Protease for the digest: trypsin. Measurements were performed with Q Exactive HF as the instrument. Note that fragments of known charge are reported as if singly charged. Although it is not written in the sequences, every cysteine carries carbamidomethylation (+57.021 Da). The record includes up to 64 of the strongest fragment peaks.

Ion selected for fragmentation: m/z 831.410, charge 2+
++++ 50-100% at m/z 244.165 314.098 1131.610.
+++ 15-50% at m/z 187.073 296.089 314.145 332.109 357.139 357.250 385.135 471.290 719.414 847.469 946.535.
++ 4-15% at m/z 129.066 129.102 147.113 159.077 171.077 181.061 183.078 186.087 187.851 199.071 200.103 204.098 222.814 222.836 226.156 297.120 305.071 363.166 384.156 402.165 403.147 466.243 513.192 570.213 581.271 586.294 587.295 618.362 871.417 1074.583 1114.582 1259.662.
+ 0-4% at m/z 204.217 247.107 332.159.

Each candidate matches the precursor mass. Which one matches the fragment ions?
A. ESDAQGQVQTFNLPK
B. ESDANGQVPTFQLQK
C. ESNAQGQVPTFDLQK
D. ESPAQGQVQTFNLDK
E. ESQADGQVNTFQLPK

Answer: A (ESDAQGQVQTFNLPK).

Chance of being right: 0.99
Ion assignments:
- 129.102: y1-H2O
- 147.113: y1
- 159.077: int. DA-CO
- 186.087: int. QG
- 187.073: int. DA
- 199.071: b2-H2O
- 200.103: int. AQ
- 226.156: y2-H2O
- 244.165: y2
- 314.098: b3-H2O
- 314.145: int. QGQ
- 332.109: b3
- 357.250: y3
- 363.166: int. TFN
- 385.135: b4-H2O
- 402.165: int. SDAQ
- 403.147: b4
- 471.290: y4
- 513.192: b5-H2O
- 570.213: b6-H2O
- 618.362: y5
- 719.414: y6
- 847.469: y7
- 946.535: y8
- 1074.583: y9
- 1114.582: y10-NH3
- 1131.610: y10
- 1259.662: y11